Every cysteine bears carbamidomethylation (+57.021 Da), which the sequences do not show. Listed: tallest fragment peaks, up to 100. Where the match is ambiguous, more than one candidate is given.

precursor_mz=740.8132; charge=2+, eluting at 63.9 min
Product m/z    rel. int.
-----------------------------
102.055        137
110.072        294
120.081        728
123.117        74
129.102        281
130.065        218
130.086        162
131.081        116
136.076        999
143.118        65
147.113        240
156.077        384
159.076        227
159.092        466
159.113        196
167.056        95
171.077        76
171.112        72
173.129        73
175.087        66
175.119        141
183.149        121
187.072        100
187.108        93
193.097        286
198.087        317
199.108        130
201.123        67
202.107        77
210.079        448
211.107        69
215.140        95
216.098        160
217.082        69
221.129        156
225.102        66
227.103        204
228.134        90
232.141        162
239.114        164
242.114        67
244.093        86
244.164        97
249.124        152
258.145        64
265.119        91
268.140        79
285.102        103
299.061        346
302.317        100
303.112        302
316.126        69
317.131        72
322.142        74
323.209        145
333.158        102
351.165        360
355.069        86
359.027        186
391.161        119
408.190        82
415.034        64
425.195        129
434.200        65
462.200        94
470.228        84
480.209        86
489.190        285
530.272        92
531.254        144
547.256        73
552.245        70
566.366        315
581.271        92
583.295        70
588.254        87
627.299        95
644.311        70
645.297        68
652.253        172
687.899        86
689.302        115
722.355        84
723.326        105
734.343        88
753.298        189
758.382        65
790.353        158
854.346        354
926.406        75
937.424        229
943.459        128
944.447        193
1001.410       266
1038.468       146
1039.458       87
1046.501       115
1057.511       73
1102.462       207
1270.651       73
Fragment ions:
136.076,imm(Y)
120.081,imm(F)
159.092,imm(W)
156.077,y(1)
854.346,y(6)
198.087,b(3)-H2O
303.112,y(2)
110.072,imm(H)
489.190,y(3)
1001.410,y(7)
159.076,b(2)
1102.462,y(8)
753.298,y(5)
652.253,y(4)
239.114,y(2)-CH4SO
216.098,b(3)
790.353,y(6)-CH4SO
1038.468,y(8)-CH4SO
425.195,y(3)-CH4SO
131.081,a(2)
689.302,y(5)-CH4SO
285.102,y(2)-H2O
462.200,b(5)-H2O
588.254,y(4)-CH4SO
480.209,b(5)
552.245,int TTYW
Ranked matches:
1. ASGYTFTTYWM(+15.99)H | 0.99
Molecular formula: C69H89N15O20S | Calculated monoisotopic mass: 1479.6129 Da | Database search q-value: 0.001 | From protein: ScFv 6H8 protein (scFv 6H8, Q7TQM2) | Organism: Mus musculus | Precursor neutral mass: 1479.612 Da | Termini: one end was not made by the enzyme

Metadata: The biological source of the sample is Mus musculus. Digestion: trypsin. Measured on Q Exactive HF (HCD).